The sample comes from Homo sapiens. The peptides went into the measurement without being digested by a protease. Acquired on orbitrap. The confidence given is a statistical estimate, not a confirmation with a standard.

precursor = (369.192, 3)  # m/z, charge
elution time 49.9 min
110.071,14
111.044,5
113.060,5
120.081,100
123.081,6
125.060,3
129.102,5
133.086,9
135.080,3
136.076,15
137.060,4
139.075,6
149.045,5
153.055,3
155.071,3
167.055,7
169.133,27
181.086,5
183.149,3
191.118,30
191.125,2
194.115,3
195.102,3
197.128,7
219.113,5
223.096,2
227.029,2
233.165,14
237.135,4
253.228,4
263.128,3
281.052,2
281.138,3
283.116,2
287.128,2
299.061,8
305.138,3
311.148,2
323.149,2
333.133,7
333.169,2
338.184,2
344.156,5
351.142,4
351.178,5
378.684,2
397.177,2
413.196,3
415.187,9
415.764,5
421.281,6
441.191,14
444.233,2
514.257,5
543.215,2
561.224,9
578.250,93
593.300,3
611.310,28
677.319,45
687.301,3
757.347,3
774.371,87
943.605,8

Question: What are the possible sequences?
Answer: AFLPVHCRY (very strong, 99%)

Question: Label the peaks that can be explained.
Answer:
120.081,immonium F
578.250,y4+
774.371,y6+
677.319,y5+
191.118,a2+
169.133,PV-CO internal
136.076,immonium Y
441.191,y3+
110.071,immonium H
561.224,y4-NH3+
197.128,PV internal
219.113,b2+
237.135,VH internal
757.347,y6-NH3+
593.300,PVHCR internal
397.177,HCR internal
444.233,y7++
338.184,y2+

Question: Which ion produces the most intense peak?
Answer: m/z 120.081 = immonium F; the immonium ion of phenylalanine.

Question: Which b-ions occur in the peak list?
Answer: b2.

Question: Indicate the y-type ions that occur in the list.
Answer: y2, y3, y4, y5, y6 and y7.